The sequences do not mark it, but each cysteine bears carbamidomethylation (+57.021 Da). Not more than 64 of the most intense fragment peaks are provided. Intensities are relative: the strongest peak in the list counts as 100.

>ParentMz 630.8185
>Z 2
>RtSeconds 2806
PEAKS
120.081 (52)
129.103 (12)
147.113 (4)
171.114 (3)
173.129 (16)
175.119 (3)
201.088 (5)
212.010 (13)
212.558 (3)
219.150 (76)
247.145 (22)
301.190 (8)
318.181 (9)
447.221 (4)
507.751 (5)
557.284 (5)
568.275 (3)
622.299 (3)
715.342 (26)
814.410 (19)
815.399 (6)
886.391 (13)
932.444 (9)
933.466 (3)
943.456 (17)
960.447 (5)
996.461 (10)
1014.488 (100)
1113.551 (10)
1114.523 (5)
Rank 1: LGFEMAKSLDK plus a sodium ion in place of a proton (+21.982 Da), site not determined, probability 40%
Precursor neutral mass: 1259.622 Da
Identified fragments: 120.081: immonium F, 129.103: y1-H2O, 147.113: y1, 171.114: b2, 318.181: b3, 447.221: b4, 622.299: prec-NH3++, 814.410: y7, 943.456: y8, 1114.523: b10

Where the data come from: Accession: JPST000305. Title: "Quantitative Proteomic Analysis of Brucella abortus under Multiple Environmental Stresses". The specimen is from Brucella abortus. Conditions of this sample: strain: 104-M; material: cells. Digestion was done with trypsin. Measured on Q Exactive.